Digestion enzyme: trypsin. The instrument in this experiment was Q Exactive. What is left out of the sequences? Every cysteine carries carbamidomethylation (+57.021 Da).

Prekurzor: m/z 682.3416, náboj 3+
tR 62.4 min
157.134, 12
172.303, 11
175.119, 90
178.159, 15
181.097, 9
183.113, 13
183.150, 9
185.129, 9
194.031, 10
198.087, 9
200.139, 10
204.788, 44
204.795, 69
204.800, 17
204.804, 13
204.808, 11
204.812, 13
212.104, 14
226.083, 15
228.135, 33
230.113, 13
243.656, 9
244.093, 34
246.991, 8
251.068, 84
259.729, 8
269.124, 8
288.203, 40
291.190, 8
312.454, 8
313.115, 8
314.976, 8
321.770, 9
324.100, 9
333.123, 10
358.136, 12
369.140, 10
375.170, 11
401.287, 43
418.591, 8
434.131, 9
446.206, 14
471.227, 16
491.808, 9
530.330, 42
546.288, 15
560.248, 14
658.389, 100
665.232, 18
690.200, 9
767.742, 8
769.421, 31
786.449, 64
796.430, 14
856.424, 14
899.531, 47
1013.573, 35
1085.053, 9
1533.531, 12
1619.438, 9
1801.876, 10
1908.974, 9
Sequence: LNM[Oxidation]ANTQNENLQQELLR
Certainty: 99%
Theoretical neutral mass: 2044.0008 Da; Error: +1.1 ppm; Backbone bonds with an ion: 12 of 16; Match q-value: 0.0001; Measured neutral mass: 2044.003 Da
Fragment matches: y1 175.119, y2 288.203, y3 401.287, y4 530.330, y5 658.389, y6 786.449, y7 899.531, y8 1013.573, b2 228.135, b3 375.170, b4 446.206, b5 560.248, y6-NH3 769.421, a2 200.139, int. TQ-H2O 212.104, int. NE-H2O 226.083, int. TQ 230.113, int. NE 244.093, int. NM[Oxidation]A 333.123, int. NEN 358.136